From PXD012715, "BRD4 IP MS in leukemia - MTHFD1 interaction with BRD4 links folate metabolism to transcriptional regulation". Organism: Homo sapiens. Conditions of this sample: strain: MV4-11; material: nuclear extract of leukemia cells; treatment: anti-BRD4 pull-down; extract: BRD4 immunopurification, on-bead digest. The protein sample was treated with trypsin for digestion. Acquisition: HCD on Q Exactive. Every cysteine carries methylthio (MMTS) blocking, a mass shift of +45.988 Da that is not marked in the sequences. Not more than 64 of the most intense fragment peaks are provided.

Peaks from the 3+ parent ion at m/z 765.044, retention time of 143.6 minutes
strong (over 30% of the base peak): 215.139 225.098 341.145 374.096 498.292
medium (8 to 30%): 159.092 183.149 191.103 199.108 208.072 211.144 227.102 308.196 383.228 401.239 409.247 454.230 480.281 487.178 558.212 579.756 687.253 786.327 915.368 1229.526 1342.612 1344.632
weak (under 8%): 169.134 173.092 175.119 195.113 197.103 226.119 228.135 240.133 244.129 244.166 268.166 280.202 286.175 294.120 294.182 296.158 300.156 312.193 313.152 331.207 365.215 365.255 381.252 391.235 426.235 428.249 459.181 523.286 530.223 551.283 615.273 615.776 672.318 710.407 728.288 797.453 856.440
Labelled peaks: y2 +TA (191.103), y4 +PL (401.239), y5 +P (498.292), b2 +SH (225.098), b3 +C (374.096), b4 +I (487.178), b5 +A (558.212), b6 +E (687.253), b7 +V (786.327), b8 +E (915.368), b10²⁺ +KD (579.756), b11 +A (1229.526), b11²⁺ (615.273), b12 +I (1342.612), y2-H2O (173.092), y3-H2O (286.175), y4-H2O (383.228), y5-H2O (480.281), a2 (197.103), a4 (459.181), a5 (530.223), internal IP-CO (183.149), internal PP (195.113), internal PE-CO (199.108), internal IP (211.144), internal LT (215.139), internal PE (227.102), internal NL (228.135), internal KD (244.129), internal PLT-H2O (294.182), internal AEV (300.156), internal LPP (308.196), internal PLT (312.193), internal PEN (341.145), internal PPLT (409.247), internal KDAI (428.249), internal IPEN (454.230), internal PENLP (551.283), b11²⁺+i (615.776)
Top candidate: SHCIAEVEKDAIPENLPPLTA
Assignment confidence: 99%
Runners-up: none close
Modified residues: only the fixed ones
Formula: C99H161N25O33S2
Calculated mass: 2292.1130 Da
Intensity explained: 86%
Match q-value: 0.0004
Protein: Albumin (ALB, P02769)
Position in protein: 310-330
Organism: Bos taurus
Observed mass: 2292.110 Da
Order not fixed by the main ion series: S1-H2, K9-D10, P13-L16, P18-L19, T20-A21